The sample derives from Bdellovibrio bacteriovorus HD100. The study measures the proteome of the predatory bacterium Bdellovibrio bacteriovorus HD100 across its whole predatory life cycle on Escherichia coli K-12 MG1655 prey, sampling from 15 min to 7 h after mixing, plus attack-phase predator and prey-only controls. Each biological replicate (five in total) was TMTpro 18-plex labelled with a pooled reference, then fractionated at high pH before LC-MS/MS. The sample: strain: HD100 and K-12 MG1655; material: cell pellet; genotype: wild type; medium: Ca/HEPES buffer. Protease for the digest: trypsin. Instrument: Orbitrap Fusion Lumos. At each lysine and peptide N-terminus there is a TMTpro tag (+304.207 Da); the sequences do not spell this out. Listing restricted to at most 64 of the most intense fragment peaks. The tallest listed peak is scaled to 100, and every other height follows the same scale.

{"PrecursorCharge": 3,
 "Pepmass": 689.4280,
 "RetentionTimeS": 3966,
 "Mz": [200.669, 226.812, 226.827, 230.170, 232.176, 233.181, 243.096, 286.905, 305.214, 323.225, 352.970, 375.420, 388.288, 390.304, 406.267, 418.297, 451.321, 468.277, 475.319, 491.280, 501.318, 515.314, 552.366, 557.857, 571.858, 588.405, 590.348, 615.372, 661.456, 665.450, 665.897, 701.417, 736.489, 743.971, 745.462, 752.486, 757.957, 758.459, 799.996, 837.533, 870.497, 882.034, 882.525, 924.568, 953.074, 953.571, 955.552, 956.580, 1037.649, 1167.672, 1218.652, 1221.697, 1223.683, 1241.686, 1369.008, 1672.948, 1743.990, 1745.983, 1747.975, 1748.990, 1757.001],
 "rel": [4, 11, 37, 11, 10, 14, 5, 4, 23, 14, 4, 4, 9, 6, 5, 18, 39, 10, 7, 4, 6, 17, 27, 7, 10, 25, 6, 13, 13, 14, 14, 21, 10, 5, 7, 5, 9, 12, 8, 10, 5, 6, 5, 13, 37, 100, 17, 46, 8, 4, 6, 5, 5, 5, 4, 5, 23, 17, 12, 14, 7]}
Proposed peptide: YKELSTALTK
Conf.: 0.99
Formula: C76[13C]21H163N15[15N]6O26
Explained intensity: 31%
Bonds covered: 8 of 9
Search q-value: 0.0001
From protein: Polysaccharide chain length determinant N-terminal domain-containing protein (Bd3280, Q6MI89)
Organism: Bdellovibrio bacteriovorus
Observed mass: 2065.262 Da
Order taken from the database: K2-E3
Fragment annotation: 305.214 = intact tag | 451.321 = y1 | 468.277 = b1 | 515.314 = b3^2 | 552.366 = y2 | 571.858 = b4^2 | 615.372 = b5^2 | 665.450 = y3 | 665.897 = b6^2 | 701.417 = b7^2 | 736.489 = y4 | 757.957 = b8^2 | 758.459 = b8^2 M+1 | 799.996 = y9^2 | 837.533 = y5 | 924.568 = y6 | 1037.649 = y7